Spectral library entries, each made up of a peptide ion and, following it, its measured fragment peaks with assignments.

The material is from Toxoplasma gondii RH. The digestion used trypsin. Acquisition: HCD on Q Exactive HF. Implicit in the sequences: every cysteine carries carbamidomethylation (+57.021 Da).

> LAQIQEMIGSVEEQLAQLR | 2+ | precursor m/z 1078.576
BEGIN PEAKS
2177.068	6.0
2041.434	6.7
1731.848	11.4 y15+ isotope
1730.843	9.1 y15+
1667.007	5.8
1602.792	16.8 y14+
1473.766	20.0 y13+
1417.330	9.3
1342.717	18.7 y12+
1230.645	21.8
1229.661	54.0 y11+
1172.620	7.7 y10+
986.520	12.7 y8+
857.488	10.4 y7+
839.476	5.7 y7-H2O+
814.402	6.8 b7+
539.123	5.9
487.300	6.5 y4+
426.272	8.7 b4+
416.260	7.0 y3+
389.150	6.7 internal-QEM
313.188	25.8 b3+
242.150	7.5 internal-QI
220.380	5.7
220.341	100.0
159.000	4.6
END PEAKS
Reliability: firm